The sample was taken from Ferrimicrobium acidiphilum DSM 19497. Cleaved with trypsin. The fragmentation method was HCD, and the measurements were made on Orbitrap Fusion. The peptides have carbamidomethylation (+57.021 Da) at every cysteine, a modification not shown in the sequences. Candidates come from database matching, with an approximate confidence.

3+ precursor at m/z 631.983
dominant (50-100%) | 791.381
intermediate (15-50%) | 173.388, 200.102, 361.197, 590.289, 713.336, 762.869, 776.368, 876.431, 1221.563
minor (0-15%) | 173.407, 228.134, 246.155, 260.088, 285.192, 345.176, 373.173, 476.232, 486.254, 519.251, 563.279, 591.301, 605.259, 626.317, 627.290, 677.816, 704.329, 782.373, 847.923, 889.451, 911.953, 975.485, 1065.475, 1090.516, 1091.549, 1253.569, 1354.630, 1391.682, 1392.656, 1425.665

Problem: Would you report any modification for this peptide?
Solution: Yes, this peptide carries deamidation on N15.

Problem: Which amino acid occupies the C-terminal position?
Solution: Arginine (R)

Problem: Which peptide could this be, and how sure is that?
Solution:
#1 AAGLGVATYDEKLEN[Deamidated]WR	99%

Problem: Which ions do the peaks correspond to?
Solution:
m/z 200.10: b3
m/z 228.13: int(GLG)
m/z 361.20: y2
m/z 373.17: int(DEK)
m/z 486.25: int(DEKL)
m/z 627.29: y9²⁺
m/z 677.82: y10²⁺
m/z 704.33: y11-H2O²⁺
m/z 713.34: y11²⁺
m/z 762.87: y12²⁺
m/z 782.37: y13-H2O²⁺
m/z 791.38: y13²⁺
m/z 847.92: y14²⁺
m/z 876.43: y15²⁺
m/z 911.95: y16²⁺
m/z 975.49: y7
m/z 1090.52: y8
m/z 1253.57: y9
m/z 1354.63: y10
m/z 1425.67: y11